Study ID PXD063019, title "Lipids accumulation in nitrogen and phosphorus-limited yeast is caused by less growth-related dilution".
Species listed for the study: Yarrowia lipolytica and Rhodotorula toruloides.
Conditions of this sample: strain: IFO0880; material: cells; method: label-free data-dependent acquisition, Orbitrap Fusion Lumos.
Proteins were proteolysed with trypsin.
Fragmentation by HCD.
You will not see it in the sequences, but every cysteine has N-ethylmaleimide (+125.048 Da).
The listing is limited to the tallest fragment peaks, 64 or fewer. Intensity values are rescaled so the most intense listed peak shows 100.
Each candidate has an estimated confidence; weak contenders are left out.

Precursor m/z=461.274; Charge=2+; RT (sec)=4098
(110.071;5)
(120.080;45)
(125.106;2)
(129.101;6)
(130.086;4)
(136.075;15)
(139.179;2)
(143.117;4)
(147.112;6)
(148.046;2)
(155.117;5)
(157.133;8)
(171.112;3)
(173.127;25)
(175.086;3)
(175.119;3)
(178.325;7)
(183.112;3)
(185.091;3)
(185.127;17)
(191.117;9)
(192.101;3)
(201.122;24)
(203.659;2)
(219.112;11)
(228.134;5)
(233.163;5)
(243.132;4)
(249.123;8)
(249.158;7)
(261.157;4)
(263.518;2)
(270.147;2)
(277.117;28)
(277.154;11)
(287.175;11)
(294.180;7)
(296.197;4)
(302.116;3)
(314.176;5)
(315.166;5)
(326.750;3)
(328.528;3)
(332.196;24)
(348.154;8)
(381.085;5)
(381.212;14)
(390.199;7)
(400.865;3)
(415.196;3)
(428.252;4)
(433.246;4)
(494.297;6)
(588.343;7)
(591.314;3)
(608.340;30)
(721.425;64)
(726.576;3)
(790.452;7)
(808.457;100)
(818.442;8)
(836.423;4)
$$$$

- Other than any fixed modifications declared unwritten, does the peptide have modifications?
  No modifications to list.

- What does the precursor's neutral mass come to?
  It comes to 920.533 Da, via (m/z − 1.00728) × 2.

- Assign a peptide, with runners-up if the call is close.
  1. LSLNLSFK (99%)

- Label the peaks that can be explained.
  120.080 → Imm-F
129.101 → y1-H2O
130.086 → y1-NH3
147.112 → y1
173.127 → a2
183.112 → b2-H2O
201.122 → b2
228.134 → LN internal
277.154 → y2-NH3
294.180 → y2
296.197 → b3-H2O
315.166 → SLN internal
381.212 → y3
428.252 → b4
494.297 → y4
591.314 → y5-NH3
608.340 → y5
721.425 → y6
790.452 → y7-H2O
808.457 → y7

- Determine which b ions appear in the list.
  b2 and b4.